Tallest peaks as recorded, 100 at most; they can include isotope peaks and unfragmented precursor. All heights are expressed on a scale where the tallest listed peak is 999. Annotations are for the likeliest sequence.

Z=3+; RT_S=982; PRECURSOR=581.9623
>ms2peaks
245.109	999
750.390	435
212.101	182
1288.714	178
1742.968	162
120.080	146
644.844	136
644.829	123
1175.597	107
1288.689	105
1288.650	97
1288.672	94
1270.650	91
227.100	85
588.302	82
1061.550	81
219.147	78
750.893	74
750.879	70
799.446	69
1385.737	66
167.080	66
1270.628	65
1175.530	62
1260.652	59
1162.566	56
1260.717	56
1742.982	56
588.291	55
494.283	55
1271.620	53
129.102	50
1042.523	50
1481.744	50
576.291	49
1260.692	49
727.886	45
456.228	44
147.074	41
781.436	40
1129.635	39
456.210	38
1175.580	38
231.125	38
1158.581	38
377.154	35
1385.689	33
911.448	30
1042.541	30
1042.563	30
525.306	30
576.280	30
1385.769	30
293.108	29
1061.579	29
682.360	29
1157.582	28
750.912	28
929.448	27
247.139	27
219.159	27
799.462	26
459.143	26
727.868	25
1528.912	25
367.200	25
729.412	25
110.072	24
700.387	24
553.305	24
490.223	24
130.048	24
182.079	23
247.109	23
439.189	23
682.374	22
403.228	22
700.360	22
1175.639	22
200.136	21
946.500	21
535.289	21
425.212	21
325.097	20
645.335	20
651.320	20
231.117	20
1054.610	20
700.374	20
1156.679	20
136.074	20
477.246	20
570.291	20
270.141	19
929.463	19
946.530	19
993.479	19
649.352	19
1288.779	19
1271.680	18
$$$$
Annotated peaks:
245.109  y2+ +PE
456.210  y4+ +PN
247.139  b2+ +FV
700.374  b6+
799.446  b7+ +V
946.500  b8+ +F
1061.550  b9+ +D
1175.580  b10+ +N
588.291  b10++
1288.672  b11+ +L
644.844  b11++
1385.737  b12+ +P
750.390  b13++ +N
130.048  y1-H2O+
227.100  y2-H2O+
439.189  y4-NH3+
494.283  b4-H2O+
682.374  b6-H2O+
781.436  b7-H2O+
929.463  b8-NH3+
1157.582  b10-H2O+
1158.581  b10-NH3+
1270.650  b11-H2O+
1271.620  b11-NH3+
1481.744  b13-H2O+
219.147  a2+
576.291  parent-NH3+++
212.101  internal PN
425.212  internal HSTV
490.223  internal FDNL
110.072  immonium H
120.080  immonium F
645.335  b11++ 13C
750.879  b13++ 13C
750.893  b13++ 13C
Sequences that fit:
1. FVKHSTVFDNLPNPE: 99%
Chemical formula: C80H118N20O24
Matched intensity: 55%
Cleavages seen: 9 of 14
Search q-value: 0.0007
Taxon: Bos taurus
Observed mass: 1742.865 Da
Residues the ladder does not order: F1-V2, K3-T6, P14-E15

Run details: Material from Homo sapiens was analysed. Experimental condition: run type: fraction series; strain: IHW09060; material: HLA-homozygous B lymphoblastoid cells; medium: RPMI with 15% fetal bovine serum and sodium pyruvate; extract: HLA-DQ-bound peptides (SPVL3 antibody affinity eluate); fraction: RP-HPLC fraction 21. These are peptides measured without any protease digest. Spectra were acquired on TripleTOF 5600.